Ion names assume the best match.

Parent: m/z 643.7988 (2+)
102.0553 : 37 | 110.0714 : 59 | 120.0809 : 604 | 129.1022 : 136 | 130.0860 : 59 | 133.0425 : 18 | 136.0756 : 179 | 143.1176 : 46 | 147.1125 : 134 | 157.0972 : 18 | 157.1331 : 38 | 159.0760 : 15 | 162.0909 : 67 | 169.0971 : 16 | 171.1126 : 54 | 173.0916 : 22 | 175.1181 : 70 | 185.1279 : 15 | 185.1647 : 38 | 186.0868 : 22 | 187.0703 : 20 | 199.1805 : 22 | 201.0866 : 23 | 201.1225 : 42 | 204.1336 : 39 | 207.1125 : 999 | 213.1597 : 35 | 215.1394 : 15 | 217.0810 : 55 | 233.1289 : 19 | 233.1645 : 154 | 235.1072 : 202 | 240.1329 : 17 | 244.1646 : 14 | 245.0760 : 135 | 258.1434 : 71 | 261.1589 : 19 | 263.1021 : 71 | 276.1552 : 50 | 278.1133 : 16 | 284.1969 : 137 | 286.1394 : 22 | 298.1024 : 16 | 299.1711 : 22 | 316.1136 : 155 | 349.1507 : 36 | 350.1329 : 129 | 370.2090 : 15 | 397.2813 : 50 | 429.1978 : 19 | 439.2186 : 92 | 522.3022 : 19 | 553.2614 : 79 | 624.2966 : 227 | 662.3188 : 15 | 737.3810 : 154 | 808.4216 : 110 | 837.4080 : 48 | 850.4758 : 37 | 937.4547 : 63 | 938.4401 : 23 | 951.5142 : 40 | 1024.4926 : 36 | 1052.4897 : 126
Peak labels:
207.1125  a2
120.0809  imm F
624.2966  y5
235.1072  b2
136.0756  imm Y
316.1136  int(DEA)
737.3810  y6
129.1022  y1-H2O
245.0760  int(DE)
147.1125  y1
350.1329  b3
1052.4897  y9
808.4216  y7
439.2186  y3
553.2614  y4
263.1021  int(FD)
258.1434  y2-H2O
937.4547  y8
130.0860  y1-NH3
217.0810  int(DE-CO)
276.1552  y2
157.1331  int(AI-CO)
102.0553  imm E
349.1507  int(ANY)
201.0866  int(EA)
186.0868  int(AN)
299.1711  int(IAN)
173.0916  int(EA-CO)
429.1978  int(DEAI)
278.1133  int(NY)
298.1024  int(DEA-H2O)
370.2090  int(AIAN)
185.1279  int(AI)
Call: SFDEAIANYEK [99%]
Modified residues: none
Error: +0.3 ppm
Source protein: STI1 domain-containing protein (PANT1444_LOCUS3404, A0A7S0E4X2)
Organism: Phaeocystis antarctica
Neutral mass: 1285.583 Da
Order not shown by the fragments: S1-F2

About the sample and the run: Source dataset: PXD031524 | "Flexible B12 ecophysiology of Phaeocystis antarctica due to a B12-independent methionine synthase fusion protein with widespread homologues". Species sampled: Phaeocystis antarctica. Digestion: trypsin. The peptides were measured on Q Exactive.